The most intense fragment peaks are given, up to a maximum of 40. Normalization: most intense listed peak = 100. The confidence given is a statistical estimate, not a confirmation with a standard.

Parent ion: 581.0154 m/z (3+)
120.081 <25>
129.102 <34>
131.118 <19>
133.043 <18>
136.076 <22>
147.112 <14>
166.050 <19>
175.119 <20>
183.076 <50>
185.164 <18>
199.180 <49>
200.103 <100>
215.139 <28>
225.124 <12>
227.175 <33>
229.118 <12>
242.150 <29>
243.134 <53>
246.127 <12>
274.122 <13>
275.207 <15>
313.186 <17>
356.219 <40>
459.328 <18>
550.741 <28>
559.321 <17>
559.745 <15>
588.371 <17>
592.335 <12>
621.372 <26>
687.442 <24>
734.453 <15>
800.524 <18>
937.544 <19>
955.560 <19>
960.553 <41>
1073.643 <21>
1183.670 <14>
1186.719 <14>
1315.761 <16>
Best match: AQIIELLC[Carbamidomethyl]IVEALKK (0.99)
Mods: carbamidomethylation on C8
Elemental formula: C79H141N19O22S
Theoretical neutral mass: 1740.0219 Da
Share of listed intensity explained: 46%
Protein: CD2-associated protein (CD2AP, Q9Y5K6)
Measured neutral mass: 1740.024 Da
Residues the ladder does not order: A1-Q2, A12-L13
Assignments:
120.081 <25> <?>
129.102 <34> <y1-H2O>
131.118 <19> <?>
133.043 <18> <imm. C(cam)>
136.076 <22> <?>
147.112 <14> <y1>
166.050 <19> <?>
175.119 <20> <?>
183.076 <50> <b2-NH3>
185.164 <18> <?>
199.180 <49> <?>
200.103 <100> <b2>
215.139 <28> <?>
225.124 <12> <?>
227.175 <33> <?>
229.118 <12> <?>
242.150 <29> <?>
243.134 <53> <?>
246.127 <12> <?>
274.122 <13> <?>
275.207 <15> <y2>
313.186 <17> <b3>
356.219 <40> <IIE internal>
459.328 <18> <y4>
550.741 <28> <?>
559.321 <17> <?>
559.745 <15> <?>
588.371 <17> <y5>
592.335 <12> <?>
621.372 <26> <?>
687.442 <24> <y6>
734.453 <15> <?>
800.524 <18> <y7>
937.544 <19> <?>
955.560 <19> <?>
960.553 <41> <y8>
1073.643 <21> <y9>
1183.670 <14> <?>
1186.719 <14> <y10>
1315.761 <16> <y11>

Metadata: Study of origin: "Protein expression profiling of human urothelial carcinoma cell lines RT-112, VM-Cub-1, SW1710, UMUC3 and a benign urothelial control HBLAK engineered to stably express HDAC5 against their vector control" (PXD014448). The sample originates from Homo sapiens. Sample details: strain: RT-112; material: cultured cells; genotype: empty vector control; health: urothelial carcinoma; medium: DMEM GlutaMAX with 10% fetal calf serum. Enzyme used for proteolysis: trypsin. Spectra were recorded on Q Exactive using HCD fragmentation.